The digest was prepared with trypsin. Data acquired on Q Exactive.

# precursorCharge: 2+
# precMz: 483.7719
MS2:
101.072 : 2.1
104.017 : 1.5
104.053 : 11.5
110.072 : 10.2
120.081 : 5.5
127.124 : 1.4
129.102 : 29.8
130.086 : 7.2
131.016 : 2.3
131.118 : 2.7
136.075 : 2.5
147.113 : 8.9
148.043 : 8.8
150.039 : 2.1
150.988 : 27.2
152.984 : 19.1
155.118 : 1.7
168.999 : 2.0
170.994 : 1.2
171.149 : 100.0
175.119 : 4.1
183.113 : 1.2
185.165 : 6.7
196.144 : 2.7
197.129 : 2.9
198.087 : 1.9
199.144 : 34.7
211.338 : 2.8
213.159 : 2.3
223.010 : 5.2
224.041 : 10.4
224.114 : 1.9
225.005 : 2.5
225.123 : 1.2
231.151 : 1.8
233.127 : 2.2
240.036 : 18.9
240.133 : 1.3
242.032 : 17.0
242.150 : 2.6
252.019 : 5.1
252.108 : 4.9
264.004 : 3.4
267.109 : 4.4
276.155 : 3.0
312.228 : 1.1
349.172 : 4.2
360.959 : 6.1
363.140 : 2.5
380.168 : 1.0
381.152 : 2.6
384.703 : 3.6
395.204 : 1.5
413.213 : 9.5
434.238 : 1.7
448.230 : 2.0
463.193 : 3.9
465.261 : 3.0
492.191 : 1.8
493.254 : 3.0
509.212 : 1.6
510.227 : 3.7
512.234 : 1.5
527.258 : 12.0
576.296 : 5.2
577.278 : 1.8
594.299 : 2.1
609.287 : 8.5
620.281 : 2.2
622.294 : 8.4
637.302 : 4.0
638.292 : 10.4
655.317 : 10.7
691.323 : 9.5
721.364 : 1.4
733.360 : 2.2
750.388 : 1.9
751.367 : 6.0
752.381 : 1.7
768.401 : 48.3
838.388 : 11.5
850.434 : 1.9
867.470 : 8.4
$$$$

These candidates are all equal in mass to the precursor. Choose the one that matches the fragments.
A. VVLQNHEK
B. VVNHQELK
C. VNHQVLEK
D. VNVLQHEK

A, that is, VVLQNHEK.

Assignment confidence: 0.99
Fragment matches: a(2) (171.15), y(6) (768.40), b(2) (199.14), y(1)-18 (129.10), y(4) (527.26), y(5) (655.32), y(5)-17 (638.29), Imm-H (110.07), y(3) (413.21), y(1) (147.11), y(7) (867.47), y(1)-17 (130.09), internal VL-28 (185.17), y(6)-17 (751.37), internal NH (252.11), internal HE (267.11), y(5)-18 (637.30), y(4)-17 (510.23), y(6)^2 (384.70), y(2) (276.16), internal LQNH (493.25), internal LQ (242.15), internal NHE (381.15), internal NHE-18 (363.14), internal VL (213.16), Imm-Q (101.07), internal NH-28 (224.11), y(7)-17 (850.43), y(6)-18 (750.39), y(7)^2 (434.24), internal QNHE (509.21), y(3)-18 (395.20), b(3) (312.23), internal QNH (380.17)